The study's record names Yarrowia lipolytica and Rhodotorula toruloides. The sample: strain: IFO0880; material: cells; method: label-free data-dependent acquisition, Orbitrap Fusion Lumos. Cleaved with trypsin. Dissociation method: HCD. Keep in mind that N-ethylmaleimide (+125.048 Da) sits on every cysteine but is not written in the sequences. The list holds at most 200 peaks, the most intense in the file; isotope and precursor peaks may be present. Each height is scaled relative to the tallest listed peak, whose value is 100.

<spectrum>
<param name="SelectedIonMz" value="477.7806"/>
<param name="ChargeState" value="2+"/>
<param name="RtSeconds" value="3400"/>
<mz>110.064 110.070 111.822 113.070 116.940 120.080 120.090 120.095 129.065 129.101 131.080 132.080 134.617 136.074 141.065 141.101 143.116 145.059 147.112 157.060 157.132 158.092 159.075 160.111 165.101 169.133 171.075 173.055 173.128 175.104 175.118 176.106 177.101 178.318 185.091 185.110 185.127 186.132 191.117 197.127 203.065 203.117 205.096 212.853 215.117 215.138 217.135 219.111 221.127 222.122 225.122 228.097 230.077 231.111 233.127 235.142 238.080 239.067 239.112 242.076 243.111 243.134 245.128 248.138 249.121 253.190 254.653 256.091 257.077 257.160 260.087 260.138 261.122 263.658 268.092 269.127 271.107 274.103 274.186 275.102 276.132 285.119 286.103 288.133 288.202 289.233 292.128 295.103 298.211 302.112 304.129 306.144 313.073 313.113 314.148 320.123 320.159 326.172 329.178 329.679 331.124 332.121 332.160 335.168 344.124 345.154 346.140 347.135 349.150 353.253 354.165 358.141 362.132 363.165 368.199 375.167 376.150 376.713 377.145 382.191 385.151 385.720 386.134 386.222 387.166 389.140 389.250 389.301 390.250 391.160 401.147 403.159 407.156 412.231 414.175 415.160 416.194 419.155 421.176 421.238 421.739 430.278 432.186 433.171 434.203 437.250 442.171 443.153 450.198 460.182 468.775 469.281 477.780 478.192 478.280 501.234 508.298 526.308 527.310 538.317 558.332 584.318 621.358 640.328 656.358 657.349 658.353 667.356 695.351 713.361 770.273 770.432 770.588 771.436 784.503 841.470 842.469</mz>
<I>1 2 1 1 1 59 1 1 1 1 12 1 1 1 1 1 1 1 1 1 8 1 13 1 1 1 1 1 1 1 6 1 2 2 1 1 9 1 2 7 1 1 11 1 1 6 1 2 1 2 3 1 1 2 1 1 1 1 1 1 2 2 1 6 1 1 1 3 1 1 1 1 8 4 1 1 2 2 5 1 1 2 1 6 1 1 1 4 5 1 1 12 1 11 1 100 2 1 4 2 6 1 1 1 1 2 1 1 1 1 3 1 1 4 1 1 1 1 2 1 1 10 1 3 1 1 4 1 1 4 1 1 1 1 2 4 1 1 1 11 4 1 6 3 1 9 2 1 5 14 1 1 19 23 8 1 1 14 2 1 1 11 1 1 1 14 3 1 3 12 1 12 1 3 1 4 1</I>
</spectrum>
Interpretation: LALMHTLR
Confidence in the match: 99%
Competing matches: none close
PTMs: none
Elemental formula: C42H75N13O10S
Calculated mass: 953.5481 Da
Intensity explained: 25%
Peptide ends: one end was not made by the enzyme
Interpreted peaks: 175.118 y1, 288.202 y2, 389.250 y3, 526.308 y4, 263.658 y4++, 657.349 y5, 329.178 y5++, 770.432 y6, 385.720 y6++, 841.470 y7, 421.238 y7++, 185.127 b2, 298.211 b3, 667.356 b6, 158.092 y1-NH3, 508.298 y4-H2O, 254.653 y4-H2O++, 640.328 y5-NH3, 376.713 y6-H2O++, 412.231 y7-H2O++, 157.132 a2, 468.775 precursor-H2O++, 477.780 precursor++, 382.191 LMH internal, 110.070 H immonium, 186.132 b2 isotope, 329.679 y5++ isotope, 386.222 y6++ isotope, 390.250 y3 isotope, 421.739 y7++ isotope, 478.280 precursor++ isotope, 527.310 y4 isotope, 658.353 y5 isotope, 771.436 y6 isotope, 842.469 y7 isotope